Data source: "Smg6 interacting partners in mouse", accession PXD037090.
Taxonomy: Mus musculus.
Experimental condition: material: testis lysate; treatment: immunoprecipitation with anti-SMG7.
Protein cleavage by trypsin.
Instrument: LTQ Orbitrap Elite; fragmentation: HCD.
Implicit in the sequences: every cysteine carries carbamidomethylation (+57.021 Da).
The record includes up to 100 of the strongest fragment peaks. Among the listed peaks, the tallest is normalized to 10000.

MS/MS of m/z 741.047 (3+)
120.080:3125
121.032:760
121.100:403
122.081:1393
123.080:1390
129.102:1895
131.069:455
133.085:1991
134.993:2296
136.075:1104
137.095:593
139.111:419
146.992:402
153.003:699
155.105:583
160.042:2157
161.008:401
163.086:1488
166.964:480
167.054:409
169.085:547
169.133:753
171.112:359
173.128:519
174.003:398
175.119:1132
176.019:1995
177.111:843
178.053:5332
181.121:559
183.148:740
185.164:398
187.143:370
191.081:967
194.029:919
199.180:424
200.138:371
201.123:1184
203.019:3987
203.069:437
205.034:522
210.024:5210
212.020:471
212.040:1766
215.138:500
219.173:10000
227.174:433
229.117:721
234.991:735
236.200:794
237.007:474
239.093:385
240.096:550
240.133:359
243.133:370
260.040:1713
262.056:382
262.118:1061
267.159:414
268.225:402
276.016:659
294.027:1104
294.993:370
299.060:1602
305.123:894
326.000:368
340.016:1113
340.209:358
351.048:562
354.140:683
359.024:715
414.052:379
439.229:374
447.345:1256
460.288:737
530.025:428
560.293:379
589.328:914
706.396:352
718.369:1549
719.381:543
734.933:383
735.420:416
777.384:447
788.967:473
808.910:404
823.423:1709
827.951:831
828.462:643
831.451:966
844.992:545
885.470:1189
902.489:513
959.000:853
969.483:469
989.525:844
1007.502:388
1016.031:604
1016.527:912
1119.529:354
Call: (+43.01)-FNFDADRPLLSALEESVVR (prob. 85%)
Modifications: carbamylation on the N-terminus
Elemental formula: C98H153N27O32
Source protein: Nonsense-mediated mRNA decay factor SMG5 (Smg5, Q6ZPY2)
Location: 748-766
Measured neutral mass: 2220.119 Da
Identified fragments: y1 (175.119) | y4 (460.288) | y5 (589.328) | y6 (718.369) | y7 (831.451) | y8 (902.489) | y9 (989.525) | y13²⁺ (734.933) | y15²⁺ (827.951) | y16²⁺ (885.470) | y17²⁺ (959.000) | y18²⁺ (1016.031) | b1 (191.081) | b2 (305.123) | b9 (1119.529) | y18-NH3²⁺ (1007.502) | a1 (163.086) | immonium F (120.080) | y18²⁺ isotope (1016.527)